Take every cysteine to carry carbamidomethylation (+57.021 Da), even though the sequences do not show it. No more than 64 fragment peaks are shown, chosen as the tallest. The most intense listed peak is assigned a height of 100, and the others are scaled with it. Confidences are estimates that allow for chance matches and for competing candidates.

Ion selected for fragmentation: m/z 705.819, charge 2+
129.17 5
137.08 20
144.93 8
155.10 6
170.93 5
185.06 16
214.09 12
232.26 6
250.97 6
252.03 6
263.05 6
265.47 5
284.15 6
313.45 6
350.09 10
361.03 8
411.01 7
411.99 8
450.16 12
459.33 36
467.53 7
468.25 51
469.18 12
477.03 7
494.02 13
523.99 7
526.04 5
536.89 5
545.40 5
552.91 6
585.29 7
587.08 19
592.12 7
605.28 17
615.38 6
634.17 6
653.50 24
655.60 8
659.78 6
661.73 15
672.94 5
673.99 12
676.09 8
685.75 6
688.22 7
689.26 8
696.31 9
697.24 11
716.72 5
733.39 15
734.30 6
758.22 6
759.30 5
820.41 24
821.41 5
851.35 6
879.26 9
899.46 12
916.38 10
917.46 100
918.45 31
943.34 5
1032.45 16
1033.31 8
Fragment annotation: 185.06 = y1, 284.15 = y2, 468.25 = y4, 605.28 = y5, 733.39 = y7, 820.41 = y8, 917.46 = y9, 459.33 = y9 2+, 1032.45 = y10, 144.93 = b2, 494.02 = b5, 943.34 = b10, 899.46 = y9-H2O, 653.50 = y13-H2O 2+, 214.09 = b3-H2O, 361.03 = b4-H2O, 450.16 = y4-H2O or y9-H2O 2+, 469.18 = y4 13C, 734.30 = y7 13C, 821.41 = y8 13C, 918.45 = y9 13C, 1033.31 = y10 13C
Peptide: SGSM[Oxidation]DPSGAHPSVR[Label:13C(6)15N(4)]
Match probability: 0.99
Lower-ranked matches: nothing close
Formula: C49[13C]6H89N15[15N]4O22S
Bond coverage: 9 of 13
From protein: KH domain-containing, RNA-binding, signal transduction-associated protein 1 (KHDRBS1, Q07666)
Location: 18-31
Species: Homo sapiens
Observed mass: 1409.623 Da

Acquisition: In terms of species, the sample is from Homo sapiens. What were the spectra measured on? Orbitrap Fusion. Fragment m/z values are accurate only to about 0.5.